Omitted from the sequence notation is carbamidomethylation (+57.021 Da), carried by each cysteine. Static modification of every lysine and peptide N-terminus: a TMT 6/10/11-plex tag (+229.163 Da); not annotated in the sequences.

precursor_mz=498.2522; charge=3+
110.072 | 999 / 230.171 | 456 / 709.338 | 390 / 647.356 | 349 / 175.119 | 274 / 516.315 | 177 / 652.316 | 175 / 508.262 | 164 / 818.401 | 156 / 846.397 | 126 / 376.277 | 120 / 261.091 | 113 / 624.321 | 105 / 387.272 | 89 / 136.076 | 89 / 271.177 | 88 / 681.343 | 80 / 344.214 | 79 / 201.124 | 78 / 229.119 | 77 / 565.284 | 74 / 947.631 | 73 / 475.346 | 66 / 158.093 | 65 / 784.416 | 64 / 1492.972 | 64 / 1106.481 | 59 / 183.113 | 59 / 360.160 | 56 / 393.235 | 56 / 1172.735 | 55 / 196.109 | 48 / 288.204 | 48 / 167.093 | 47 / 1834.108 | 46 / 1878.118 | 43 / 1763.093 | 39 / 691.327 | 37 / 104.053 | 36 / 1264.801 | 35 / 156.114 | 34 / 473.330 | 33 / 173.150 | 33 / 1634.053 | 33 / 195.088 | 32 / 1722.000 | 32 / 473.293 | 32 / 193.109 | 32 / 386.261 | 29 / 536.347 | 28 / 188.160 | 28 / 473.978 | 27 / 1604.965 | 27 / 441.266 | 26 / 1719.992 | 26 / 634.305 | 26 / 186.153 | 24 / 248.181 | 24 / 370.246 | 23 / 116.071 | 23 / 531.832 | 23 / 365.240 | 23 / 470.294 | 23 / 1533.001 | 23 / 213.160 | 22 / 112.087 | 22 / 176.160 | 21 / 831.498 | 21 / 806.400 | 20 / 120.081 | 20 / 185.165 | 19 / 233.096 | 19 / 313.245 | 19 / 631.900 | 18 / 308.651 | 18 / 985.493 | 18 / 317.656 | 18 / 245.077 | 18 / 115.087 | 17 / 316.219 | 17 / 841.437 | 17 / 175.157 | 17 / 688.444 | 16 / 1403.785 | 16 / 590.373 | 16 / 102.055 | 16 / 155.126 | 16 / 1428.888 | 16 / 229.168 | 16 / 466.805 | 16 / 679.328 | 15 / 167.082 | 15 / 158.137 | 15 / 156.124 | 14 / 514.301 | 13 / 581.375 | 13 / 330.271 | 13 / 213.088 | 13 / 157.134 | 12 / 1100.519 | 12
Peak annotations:
175.119	y1
288.204	y2
387.272	y3
516.315	y4
647.356	y5
784.416	y6
841.437	y7
985.493	y9
1100.519	y10
393.235	b1
508.262	b2
565.284	b3
652.316	b4
709.338	b5
846.397	b6
1106.481	b8
158.093	y1-NH3
271.177	y2-NH3
370.246	y3-NH3
634.305	b4-H2O
691.327	b5-H2O
365.240	a1
624.321	a4
681.343	a5
818.401	a6
167.093	internal GH-CO
185.165	internal VL-CO
195.088	internal GH
201.124	internal EV-CO
213.160	internal VL
229.119	internal EV
233.096	internal ME-CO
261.091	internal ME
360.160	internal MEV
102.055	immonium E
104.053	immonium M
110.072	immonium H
112.087	immonium R-NH3
136.076	immonium Y
230.171	cleaved tag
Rank 1: YDGSGHMEVLR
Reliability: 99%
Modified residues: only the fixed ones; Chemical formula: C61[13C]4H102N17[15N]O20S; Calculated monoisotopic mass: 1491.7343 Da; Explained intensity: 73%; Bond coverage: 10 of 10; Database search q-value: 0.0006; Protein's organism: Homo sapiens; Neutral mass: 1491.735 Da

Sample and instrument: Sample organism: Homo sapiens. Recorded for this sample: strain: iPSC line with NKX2-1 GFP and SFTPC tdTomato reporters; material: iPSC-derived alveolar epithelial type 2 cells; genotype: doxycycline-inducible KRAS G12D in AAVS1; extract: whole proteome; tmt mix: doxycycline vs vehicle. Proteolysis was carried out with trypsin. Mass spectrometer used: Q Exactive HF-X. Peaks come from MaxQuant's processed lists, in which most multiply charged fragments are given as 1+.